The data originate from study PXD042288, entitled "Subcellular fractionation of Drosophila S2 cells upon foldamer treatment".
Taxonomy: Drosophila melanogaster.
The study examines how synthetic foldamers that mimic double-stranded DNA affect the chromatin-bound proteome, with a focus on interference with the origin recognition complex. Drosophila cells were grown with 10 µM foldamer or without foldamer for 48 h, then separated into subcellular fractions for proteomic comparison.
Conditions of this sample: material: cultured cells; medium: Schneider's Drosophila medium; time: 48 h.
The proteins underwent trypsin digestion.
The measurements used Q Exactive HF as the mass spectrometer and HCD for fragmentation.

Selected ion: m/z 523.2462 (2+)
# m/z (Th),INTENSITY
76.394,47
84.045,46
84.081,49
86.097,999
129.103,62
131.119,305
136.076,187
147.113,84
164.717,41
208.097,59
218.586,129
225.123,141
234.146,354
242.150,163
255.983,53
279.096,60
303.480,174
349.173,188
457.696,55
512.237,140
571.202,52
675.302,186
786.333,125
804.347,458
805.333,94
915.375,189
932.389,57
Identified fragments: 84.05 (immonium E-H2O), 84.08 (immonium K-NH3), 86.10 (immonium L/I), 129.10 (y1-H2O), 136.08 (immonium Y), 147.11 (y1), 225.12 (b2-NH3), 234.15 (y2), 242.15 (b2), 279.10 (internal YD), 349.17 (y3), 457.70 (y7-H2O++), 512.24 (y4), 571.20 (internal EYYD), 675.30 (y5), 786.33 (y6-H2O), 804.35 (y6), 915.38 (y7-NH3)
Rank 1: LQEYYDSK (0.99)
Mods: none
Precursor error: +1.4 ppm
Intensity explained: 79%
Source protein: Glucose-6-phosphate isomerase (Pgi, P52029)
Position in protein: 17-24
Observed mass: 1044.478 Da
Order not shown by the fragments: L1-Q2